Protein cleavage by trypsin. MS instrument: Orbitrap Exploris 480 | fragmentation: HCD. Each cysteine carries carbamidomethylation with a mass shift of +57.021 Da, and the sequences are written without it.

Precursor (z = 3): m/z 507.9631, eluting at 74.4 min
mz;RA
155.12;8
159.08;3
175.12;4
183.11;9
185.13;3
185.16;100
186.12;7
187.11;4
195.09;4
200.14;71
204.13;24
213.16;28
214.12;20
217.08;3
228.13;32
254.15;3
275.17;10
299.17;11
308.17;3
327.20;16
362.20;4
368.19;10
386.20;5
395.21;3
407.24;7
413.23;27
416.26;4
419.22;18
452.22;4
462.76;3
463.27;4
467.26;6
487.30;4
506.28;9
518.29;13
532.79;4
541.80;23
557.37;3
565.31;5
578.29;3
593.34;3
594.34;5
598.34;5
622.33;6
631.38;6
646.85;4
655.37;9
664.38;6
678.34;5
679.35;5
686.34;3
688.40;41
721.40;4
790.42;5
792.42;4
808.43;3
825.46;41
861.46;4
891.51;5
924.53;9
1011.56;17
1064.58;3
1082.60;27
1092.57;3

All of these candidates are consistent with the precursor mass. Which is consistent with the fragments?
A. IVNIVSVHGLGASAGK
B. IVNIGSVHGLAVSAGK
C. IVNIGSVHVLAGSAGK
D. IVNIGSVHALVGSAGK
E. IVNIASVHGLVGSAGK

Candidate E, IVNIASVHGLVGSAGK. The b and y ion matches total 10 for A, 10 for B, 11 for C, 14 for D and 20 for E.

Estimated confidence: very high, 99%
Fragment annotation: 159.08 = internal AS | 185.13 = internal IA | 185.16 = a2 | 186.12 = y2-H2O | 187.11 = y2-NH3 | 195.09 = internal HG | 200.14 = internal NI-CO | 204.13 = y2 | 213.16 = b2 | 214.12 = internal VN | 228.13 = internal NI | 275.17 = y3 | 299.17 = internal NIA | 308.17 = internal HGL | 327.20 = b3 | 362.20 = y4 | 386.20 = internal NIAS | 407.24 = internal VHGL | 413.23 = y9^2 | 419.22 = y5 | 462.76 = y10^2 | 463.27 = y10^2+i | 506.28 = y11^2 | 518.29 = y6 | 532.79 = y12-H2O^2 | 541.80 = y12^2 | 598.34 = y13^2 | 631.38 = y7 | 646.85 = y14-NH3^2 | 655.37 = y14^2 | 688.40 = y8 | 808.43 = y9-NH3 | 825.46 = y9 | 891.51 = b9 | 924.53 = y10 | 1011.56 = y11 | 1064.58 = y12-H2O | 1082.60 = y12